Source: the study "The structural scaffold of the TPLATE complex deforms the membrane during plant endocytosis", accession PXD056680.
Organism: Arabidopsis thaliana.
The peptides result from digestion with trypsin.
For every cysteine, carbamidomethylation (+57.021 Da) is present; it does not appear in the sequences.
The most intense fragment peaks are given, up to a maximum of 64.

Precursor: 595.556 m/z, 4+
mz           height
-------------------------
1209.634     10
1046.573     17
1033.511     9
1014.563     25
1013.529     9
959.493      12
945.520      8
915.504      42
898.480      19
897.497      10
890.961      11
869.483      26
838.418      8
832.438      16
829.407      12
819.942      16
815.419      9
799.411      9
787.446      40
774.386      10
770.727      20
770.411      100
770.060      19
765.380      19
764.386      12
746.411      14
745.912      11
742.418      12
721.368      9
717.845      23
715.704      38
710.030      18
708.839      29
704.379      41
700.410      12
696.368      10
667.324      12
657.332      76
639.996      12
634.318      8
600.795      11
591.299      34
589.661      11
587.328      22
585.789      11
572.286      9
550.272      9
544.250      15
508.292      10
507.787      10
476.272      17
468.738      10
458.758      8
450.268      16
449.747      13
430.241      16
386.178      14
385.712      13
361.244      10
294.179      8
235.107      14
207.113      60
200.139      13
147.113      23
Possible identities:
* AYNIHTYAVHYTLQLDN[Deamidated]TIK (confidence 99%)
Modified residues: deamidation on N17
Molecular formula: C109H163N27O33
Residues whose order the peaks leave open: N3-I4, T6-V9, T18-I19
Peaks accounted for: y1+ (147.113), a2+ (207.113), b2+ (235.107), y3+ (361.244), y4+ (476.272), b10++ (585.789), y5+ (591.299), y16+++ (639.996), b11++ (667.324), y6+ (704.379), b12-H2O++ (708.839), y18+++ (715.704), b12++ (717.845), b13-H2O++ (765.380), y19+++ (770.060), b13++ (774.386), y7-NH3+ (815.419), b14-H2O++ (829.407), y7+ (832.438), b14++ (838.418), y15++ (890.961), y8+ (945.520), y16++ (959.493), b9+ (1033.511), y9+ (1046.573), y10+ (1209.634)